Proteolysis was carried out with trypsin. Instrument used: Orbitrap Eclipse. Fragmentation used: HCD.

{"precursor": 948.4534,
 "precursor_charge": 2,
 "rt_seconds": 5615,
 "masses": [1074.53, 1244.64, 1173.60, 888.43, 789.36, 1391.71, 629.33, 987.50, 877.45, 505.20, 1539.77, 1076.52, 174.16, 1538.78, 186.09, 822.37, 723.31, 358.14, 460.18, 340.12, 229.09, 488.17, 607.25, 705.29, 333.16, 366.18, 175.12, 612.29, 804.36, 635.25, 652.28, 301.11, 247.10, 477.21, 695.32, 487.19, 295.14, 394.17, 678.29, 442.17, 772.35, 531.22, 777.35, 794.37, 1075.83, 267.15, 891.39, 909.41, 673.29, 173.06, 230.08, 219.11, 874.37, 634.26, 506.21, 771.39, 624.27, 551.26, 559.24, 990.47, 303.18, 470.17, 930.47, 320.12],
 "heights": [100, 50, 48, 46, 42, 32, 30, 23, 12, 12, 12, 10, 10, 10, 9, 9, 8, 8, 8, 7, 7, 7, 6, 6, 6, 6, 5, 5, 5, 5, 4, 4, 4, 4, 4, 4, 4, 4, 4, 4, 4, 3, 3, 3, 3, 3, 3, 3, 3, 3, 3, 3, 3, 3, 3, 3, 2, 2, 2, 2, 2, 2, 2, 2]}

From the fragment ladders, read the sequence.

Precursor at m/z 948.4534 and 2+, hence neutral mass 1894.892 Da.

The y-ion series, read from the C-terminus, with a start of 19.018 (water plus a proton):
y1 175.12: +156.10 = R
y ion 303.18: +128.06 = possibly Q, or A + G
y ion 629.33: +326.15 = a gap, not read here
y ion 789.36: +160.03 = C(+57.02)
y ion 888.43: +99.07 = V
y ion 987.50: +99.07 = V
y ion 1074.53: +87.03 = S
y ion 1173.60: +99.07 = V
y ion 1244.64: +71.04 = A
y ion 1391.71: +147.07 = F
y ion 1538.78: +147.07 = F
Interval from the last y ion to the full peptide (MH+): 357.12 = a gap, not read here

b ladder (N-terminus first), start = proton (1.007):
b2 173.06: +172.05 = possibly D + G
b3 230.08: +57.02 = G
b4 358.14: +128.06 = Q
b5 505.20: +147.06 = F
b6 652.28: +147.08 = F
b7 723.31: +71.03 = A
b8 822.37: +99.06 = V
b9 909.41: +87.04 = S

Partial sequence: [172.05]GQFFAVSVVC(cam)[326.15][128.06]R.

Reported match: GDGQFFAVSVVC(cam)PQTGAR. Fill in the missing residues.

GD weighs 172.048, for the gap of 172.05.
PQT weighs 326.159, for the gap of 326.15.
GA weighs 128.059, for the gap of 128.06.
Whole peptide: calculated 1894.900 Da, measured 1894.892.

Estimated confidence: 0.99
Annotated peaks:
mz,ion
175.12,y1
303.18,y3
629.33,y6
789.36,y7
888.43,y8
987.50,y9
1074.53,y10
1173.60,y11
1244.64,y12
1391.71,y13
1538.78,y14
173.06,b2
230.08,b3
358.14,b4
505.20,b5
652.28,b6
723.31,b7
822.37,b8
909.41,b9
340.12,b4-18
487.19,b5-18
488.17,b5-17
634.26,b6-18
635.25,b6-17
705.29,b7-18
804.36,b8-18
891.39,b9-18
990.47,b10-18
477.21,a5
624.27,a6
695.32,a7
186.09,int GQ
219.11,int FA
267.15,int FF-28
295.14,int FF
301.11,int DGQ
333.16,int GQF
366.18,int FFA